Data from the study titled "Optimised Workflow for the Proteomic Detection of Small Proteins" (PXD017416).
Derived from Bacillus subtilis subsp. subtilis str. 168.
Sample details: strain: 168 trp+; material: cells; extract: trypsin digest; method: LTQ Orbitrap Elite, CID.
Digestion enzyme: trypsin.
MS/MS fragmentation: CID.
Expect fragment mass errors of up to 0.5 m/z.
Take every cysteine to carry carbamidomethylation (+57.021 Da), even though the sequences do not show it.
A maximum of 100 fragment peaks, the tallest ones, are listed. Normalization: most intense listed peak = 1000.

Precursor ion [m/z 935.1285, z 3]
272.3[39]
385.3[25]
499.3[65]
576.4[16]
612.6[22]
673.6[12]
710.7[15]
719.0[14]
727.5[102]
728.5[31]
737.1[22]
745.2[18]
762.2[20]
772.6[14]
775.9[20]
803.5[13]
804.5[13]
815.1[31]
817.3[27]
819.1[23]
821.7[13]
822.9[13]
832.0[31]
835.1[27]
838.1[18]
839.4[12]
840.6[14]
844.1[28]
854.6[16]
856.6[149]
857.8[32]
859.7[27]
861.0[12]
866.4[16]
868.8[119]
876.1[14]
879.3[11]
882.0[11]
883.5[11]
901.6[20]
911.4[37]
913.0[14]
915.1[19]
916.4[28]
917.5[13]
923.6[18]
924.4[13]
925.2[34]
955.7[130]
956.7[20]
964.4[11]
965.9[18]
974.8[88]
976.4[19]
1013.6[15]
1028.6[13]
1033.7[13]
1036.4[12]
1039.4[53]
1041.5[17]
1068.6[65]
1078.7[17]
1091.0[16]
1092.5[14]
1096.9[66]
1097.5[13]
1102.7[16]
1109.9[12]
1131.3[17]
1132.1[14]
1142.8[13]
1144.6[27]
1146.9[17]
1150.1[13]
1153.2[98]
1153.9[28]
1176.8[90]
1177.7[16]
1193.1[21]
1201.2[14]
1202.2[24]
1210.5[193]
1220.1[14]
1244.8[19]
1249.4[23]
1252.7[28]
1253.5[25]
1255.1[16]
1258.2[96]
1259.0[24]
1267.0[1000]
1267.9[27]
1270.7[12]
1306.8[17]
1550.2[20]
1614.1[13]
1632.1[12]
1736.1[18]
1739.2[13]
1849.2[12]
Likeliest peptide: VLDAFSHQDYPFEWLVEDLNIPR, very strong
Calculated monoisotopic mass: 2802.3653 Da | Error: -0.6 ppm | Bond coverage: 9 of 22 | Protein match: Surfactin synthase subunit 1 (srfAA, P27206) | Position in protein: 1362-1384 | Protein's organism: Bacillus subtilis | Precursor neutral mass: 2802.364 Da
Explained peaks: y2 = 272.3, y3 = 385.3, y4 = 499.3, y5 = 612.6, y6 = 727.5, y7 = 856.6, y8 = 955.7, y9 = 1068.6, b10 = 1176.8, b14(2+) = 868.8, b15(2+) = 925.2, b16(2+) = 974.8, b17(2+) = 1039.4, b18(2+) = 1096.9, b19(2+) = 1153.2, b20(2+) = 1210.5, b21(2+) = 1267.0, b14-H2O(2+) = 859.7, y6 iso1 = 728.5, y7 iso1 = 857.8, y8 iso1 = 956.7, b10 iso1 = 1177.7